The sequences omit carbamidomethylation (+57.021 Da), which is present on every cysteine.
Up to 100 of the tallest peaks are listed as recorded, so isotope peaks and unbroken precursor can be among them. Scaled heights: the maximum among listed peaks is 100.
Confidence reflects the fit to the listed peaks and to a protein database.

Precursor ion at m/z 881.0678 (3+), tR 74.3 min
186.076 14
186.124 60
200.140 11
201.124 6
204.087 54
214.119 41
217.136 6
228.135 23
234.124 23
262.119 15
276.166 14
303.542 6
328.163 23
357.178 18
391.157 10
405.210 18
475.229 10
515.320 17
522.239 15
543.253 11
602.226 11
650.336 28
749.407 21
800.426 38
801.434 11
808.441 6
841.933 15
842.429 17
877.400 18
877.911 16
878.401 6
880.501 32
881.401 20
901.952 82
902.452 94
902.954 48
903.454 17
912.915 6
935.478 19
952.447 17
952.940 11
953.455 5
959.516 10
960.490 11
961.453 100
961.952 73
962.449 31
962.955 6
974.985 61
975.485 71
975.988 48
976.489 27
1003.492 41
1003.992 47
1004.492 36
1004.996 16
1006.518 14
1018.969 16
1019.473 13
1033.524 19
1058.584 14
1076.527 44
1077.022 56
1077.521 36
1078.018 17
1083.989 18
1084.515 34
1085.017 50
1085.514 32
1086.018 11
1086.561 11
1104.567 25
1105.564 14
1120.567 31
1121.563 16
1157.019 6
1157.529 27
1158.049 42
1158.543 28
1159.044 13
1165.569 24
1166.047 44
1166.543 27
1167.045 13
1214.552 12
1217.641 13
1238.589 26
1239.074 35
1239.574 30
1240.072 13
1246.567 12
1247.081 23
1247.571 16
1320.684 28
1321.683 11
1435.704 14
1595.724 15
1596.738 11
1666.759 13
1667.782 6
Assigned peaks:
* 276.166 = y2
* 405.210 = y3
* 1083.989 = y19(2+)
* 1157.529 = y20(2+)
* 1214.552 = y21(2+)
* 214.119 = b2
* 328.163 = b3
* 475.229 = b4
* 1217.641 = y10-17
* 186.124 = a2
Best candidate: NVNFEDPASACDSINAW[+3.9949]VKNETR (very weak, 30%) / something unlisted (moderate, 70%)
Observed mass: 2640.182 Da

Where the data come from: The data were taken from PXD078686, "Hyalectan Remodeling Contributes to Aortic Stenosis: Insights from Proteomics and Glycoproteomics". Species of origin: Homo sapiens. The sample: material: aortic valve leaflet; extract: 4 M guanidine hydrochloride extract (core matrisome), deglycosylated. Proteins were subjected to digestion with trypsin. These are HCD spectra acquired on Q Exactive HF.